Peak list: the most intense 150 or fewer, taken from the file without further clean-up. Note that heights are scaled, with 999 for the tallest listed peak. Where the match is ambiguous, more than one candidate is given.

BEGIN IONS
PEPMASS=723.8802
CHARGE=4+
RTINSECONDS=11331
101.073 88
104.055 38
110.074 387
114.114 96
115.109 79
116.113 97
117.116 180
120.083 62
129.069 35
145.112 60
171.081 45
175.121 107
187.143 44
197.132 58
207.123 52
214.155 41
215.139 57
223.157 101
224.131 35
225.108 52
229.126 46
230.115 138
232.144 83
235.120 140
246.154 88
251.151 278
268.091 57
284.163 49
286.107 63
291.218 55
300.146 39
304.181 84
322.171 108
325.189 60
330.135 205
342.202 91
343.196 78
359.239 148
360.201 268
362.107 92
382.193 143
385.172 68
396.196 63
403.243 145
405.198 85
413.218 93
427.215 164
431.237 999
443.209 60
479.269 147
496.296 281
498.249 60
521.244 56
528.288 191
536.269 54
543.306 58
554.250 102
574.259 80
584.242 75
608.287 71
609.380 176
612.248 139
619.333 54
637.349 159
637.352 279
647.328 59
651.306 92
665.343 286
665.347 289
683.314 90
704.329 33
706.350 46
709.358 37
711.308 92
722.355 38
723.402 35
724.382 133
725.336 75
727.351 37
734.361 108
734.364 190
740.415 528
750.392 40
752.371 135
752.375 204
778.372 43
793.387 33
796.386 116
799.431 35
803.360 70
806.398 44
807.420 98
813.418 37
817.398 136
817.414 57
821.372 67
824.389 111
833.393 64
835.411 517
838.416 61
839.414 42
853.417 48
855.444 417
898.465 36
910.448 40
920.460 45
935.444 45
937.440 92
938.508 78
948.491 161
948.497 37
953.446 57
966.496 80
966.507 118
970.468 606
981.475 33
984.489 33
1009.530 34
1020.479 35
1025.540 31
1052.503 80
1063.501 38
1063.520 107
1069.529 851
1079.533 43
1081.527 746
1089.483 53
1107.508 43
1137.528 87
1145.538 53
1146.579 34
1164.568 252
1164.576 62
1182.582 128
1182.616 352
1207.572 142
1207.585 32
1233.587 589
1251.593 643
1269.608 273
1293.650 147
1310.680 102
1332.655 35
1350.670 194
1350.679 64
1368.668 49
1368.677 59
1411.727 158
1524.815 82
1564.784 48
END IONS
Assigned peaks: 114.114 reporter ion, 115.109 reporter ion, 116.113 reporter ion, 117.116 reporter ion, 175.121 y1, 187.143 int. TL-CO, 215.139 int. TL, 229.126 y2-NH3, 232.144 b1, 246.154 y2, 251.151 int. LH, 343.196 int. LTQ, 359.239 y3, 360.201 b2, 403.243 a3, 413.218 b3-H2O, 427.215 b7^2, 431.237 b3, 443.209 int. IVDD, 479.269 y4-NH3, 496.296 y4, 528.288 b4, 609.380 y5, 637.349 a5, 647.328 b5-H2O, 651.306 int. PHSTLD, 665.347 b5, 724.382 a6, 734.364 b6-H2O, 740.415 y6, 752.375 b6, 835.411 b7-H2O, 838.416 y7-NH3, 839.414 y7-NH3 13C, 853.417 b7, 855.444 y7, 938.508 a8, 948.491 b8-H2O, 953.446 y8-NH3, 966.507 b8, 970.468 y8, 1052.503 y9-NH3, 1063.520 b9-H2O, 1069.529 y9, 1081.527 b9, 1164.576 b10-H2O, 1182.582 b10, 1182.616 y10, 1251.593 b11-H2O, 1269.608 b11, 1293.650 y11-NH3, 1310.680 y11, 1350.679 b12-H2O, 1368.677 b12, 1411.727 y12, 1524.815 y13, 1564.784 b14-H2O
Leading candidate: [iTRAQ4plex]-SQAPHSTLDTSVLTQIVDDMLHLAR, confident
Chemical formula: C121[13C]3H206N35[15N]O41S | Error: -0.6 ppm | Protein: Metalloprotease PmbA (DN052_04650, A0A2W1KSM5) | Protein positions: 2-26 | Species: Acidithiobacillus ferrooxidans | Neutral mass: 2891.492 Da

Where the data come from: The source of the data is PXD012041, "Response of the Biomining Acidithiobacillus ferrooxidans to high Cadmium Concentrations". Derived from Acidithiobacillus ferrooxidans ATCC 53993. The sample: strain: ATCC 53993; material: cells; itraq mix: control (114), adapted to 100 mM CdSO4 (115), 60 min shock in 75 mM CdSO4 (116). The enzyme used for digestion was trypsin. What were the spectra measured on? TripleTOF 5600.